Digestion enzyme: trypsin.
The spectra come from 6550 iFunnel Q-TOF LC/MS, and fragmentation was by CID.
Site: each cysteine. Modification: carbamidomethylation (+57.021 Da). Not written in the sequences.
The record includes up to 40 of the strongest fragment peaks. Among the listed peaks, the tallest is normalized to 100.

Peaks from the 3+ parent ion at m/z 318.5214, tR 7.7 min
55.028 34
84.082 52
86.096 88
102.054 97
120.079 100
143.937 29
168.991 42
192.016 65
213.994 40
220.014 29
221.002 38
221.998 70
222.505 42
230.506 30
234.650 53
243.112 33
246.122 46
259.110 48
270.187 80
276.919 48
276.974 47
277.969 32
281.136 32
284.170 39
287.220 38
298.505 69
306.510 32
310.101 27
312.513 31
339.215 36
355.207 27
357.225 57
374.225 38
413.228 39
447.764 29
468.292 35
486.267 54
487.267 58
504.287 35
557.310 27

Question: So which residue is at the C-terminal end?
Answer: It is lysine (K).

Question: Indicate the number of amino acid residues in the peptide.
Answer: It contains 8 residues.

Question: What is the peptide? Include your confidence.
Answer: RISEAIHK 0.90

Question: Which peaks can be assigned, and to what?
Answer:
immonium E	102.054
immonium L/I	86.096
b3	357.225
b4	486.267
y4^2	234.650
immonium K-17	84.082
y2	284.170
b3-18	339.215
y4	468.292
precursor-18^3	312.513
b5	557.310

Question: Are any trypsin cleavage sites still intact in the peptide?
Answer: Missed sites: 1, after R1.

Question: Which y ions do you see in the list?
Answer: y2 and y4.

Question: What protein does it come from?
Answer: phosphopyruvate hydratase (L484_004312, W9SEQ1, Morus notabilis), residues 390 to 397.